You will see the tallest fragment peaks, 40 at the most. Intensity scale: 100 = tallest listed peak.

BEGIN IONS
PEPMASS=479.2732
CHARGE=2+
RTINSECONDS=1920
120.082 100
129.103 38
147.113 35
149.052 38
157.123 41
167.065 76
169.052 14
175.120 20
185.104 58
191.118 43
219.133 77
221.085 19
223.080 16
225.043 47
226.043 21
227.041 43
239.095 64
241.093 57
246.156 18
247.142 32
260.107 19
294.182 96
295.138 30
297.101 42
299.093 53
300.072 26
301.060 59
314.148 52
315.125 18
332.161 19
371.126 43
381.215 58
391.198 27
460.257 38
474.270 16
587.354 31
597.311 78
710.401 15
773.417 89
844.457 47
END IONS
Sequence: LAGELVEAR (secure)
Chemical formula: C41H72N12O14
Calculated mass: 956.5291 Da
Precursor error: +2.9 ppm
Backbone bonds with an ion: 6 of 8
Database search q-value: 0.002
Order not fixed by the main ion series: G3-E4, V6-E7
Explained peaks: 175.120 [y1] | 246.156 [y2] | 294.182 [y5^2] | 474.270 [y4] | 587.354 [y5] | 773.417 [y7] | 844.457 [y8]

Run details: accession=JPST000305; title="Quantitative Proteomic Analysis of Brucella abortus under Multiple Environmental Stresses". The sample originates from Brucella abortus. Recorded for this sample: strain: 104-M; material: cells. The enzyme used for digestion was trypsin. Measurements were performed with Q Exactive as the instrument.